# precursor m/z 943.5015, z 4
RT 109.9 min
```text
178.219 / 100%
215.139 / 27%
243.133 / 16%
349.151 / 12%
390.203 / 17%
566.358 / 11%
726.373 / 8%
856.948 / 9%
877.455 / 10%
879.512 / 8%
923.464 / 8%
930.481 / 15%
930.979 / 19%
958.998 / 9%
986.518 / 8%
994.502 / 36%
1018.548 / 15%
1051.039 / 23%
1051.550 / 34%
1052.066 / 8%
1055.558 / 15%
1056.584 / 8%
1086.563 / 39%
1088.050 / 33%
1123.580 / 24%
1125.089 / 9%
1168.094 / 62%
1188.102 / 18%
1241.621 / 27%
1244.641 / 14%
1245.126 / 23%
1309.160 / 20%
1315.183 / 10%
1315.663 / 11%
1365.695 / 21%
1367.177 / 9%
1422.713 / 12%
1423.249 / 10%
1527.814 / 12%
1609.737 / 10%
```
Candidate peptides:
* EIFLSQPILLELEAPLK(+114.04)IC(+57.02)GDIHGQYYDLLR: 90%
Modified residues: a diglycine remnant of ubiquitin on K17 and carbamidomethylation on C19 | Elemental formula: C173H272N42O50S | Calculated mass: 3769.9753 Da | Error: +0.4 ppm | Matched intensity: 31% | Cleavages seen: 10 of 30 | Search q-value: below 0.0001 | Neutral mass: 3769.977 Da
Ions assigned: a(2) 215.14; b(2) 243.13; internal GQY 349.15; b(3) 390.20; internal PILLE 566.36; y(25) 3+ 1018.55; y(17) 2+ 1088.05; y(18) 2+ 1123.58; y(19) 2+ 1188.10; y(20) 2+ 1244.64; y(21) 2+ 1309.16; y(22) 2+ 1365.70; y(13) 1609.74

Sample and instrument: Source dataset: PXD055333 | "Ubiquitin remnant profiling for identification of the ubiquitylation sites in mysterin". The analysed material came from Homo sapiens. Sample conditions: strain: HEK293T; material: cells; genotype: mysterin RING finger mutant (H4014N) overexpression; extract: K-ε-GG ubiquitin remnant peptide enrichment. Proteolysis was carried out with trypsin. Acquired on Orbitrap Fusion Lumos with HCD.